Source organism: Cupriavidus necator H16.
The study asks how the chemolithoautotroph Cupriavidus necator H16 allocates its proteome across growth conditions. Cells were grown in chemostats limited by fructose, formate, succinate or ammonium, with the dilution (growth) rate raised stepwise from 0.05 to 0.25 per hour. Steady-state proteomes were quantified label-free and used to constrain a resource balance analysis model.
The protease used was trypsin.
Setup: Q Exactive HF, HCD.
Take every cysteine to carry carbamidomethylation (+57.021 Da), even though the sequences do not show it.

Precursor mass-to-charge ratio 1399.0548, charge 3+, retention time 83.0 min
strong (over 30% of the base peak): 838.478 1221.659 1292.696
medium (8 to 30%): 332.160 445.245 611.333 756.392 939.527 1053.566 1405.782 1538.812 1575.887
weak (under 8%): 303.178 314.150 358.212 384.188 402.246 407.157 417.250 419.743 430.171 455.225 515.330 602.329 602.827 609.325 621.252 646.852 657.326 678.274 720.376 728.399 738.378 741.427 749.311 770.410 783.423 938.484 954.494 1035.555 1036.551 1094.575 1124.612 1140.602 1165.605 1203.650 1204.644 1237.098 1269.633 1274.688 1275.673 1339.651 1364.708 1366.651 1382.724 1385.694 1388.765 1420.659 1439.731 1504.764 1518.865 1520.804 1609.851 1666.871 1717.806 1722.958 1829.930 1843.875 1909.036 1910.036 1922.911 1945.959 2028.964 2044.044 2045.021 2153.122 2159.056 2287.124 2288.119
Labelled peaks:
* 303.178 = y2
* 402.246 = y3
* 515.330 = y4
* 741.427 = y6
* 838.478 = y7
* 419.743 = y7 2+
* 939.527 = y8
* 1124.612 = y10
* 1221.659 = y11
* 611.333 = y11 2+
* 1292.696 = y12
* 646.852 = y12 2+
* 1405.782 = y13
* 1518.865 = y14
* 1575.887 = y15
* 1722.958 = y16
* 1909.036 = y17
* 332.160 = b3
* 445.245 = b4
* 657.326 = b6
* 756.392 = b7
* 954.494 = b9
* 1053.566 = b10
* 1140.602 = b11
* 1269.633 = b12
* 1382.724 = b13
* 1439.731 = b14
* 1538.812 = b15
* 1609.851 = b16
* 1666.871 = b17
* 1829.930 = b18
* 2044.044 = b20
* 2159.056 = b21
* 2287.124 = b22
* 1036.551 = y9-NH3
* 1203.650 = y11-H2O
* 1204.644 = y11-NH3
* 602.329 = y11-H2O 2+
* 1274.688 = y12-H2O
* 1275.673 = y12-NH3
* 1388.765 = y13-NH3
* 314.150 = b3-H2O
* 738.378 = b7-H2O
* 1035.555 = b10-H2O
* 1364.708 = b13-H2O
* 1520.804 = b15-H2O
* 417.250 = a4
* 728.399 = a7
* 358.212 = int(PFL)
* 384.188 = int(PANT)
* 407.157 = int(AGYD)
* 430.171 = int(DQW)
* 609.325 = int(PDVPTV)
* 1910.036 = y17 iso1
* 2288.119 = b22 iso1
Peptide matches: {"SPFLPDVPTVSELGVAGYDVDQWFGILAPANTPPEIVQR": "99%"}
Modifications: none
Calculated monoisotopic mass: 4194.1314 Da
Explained intensity: 89%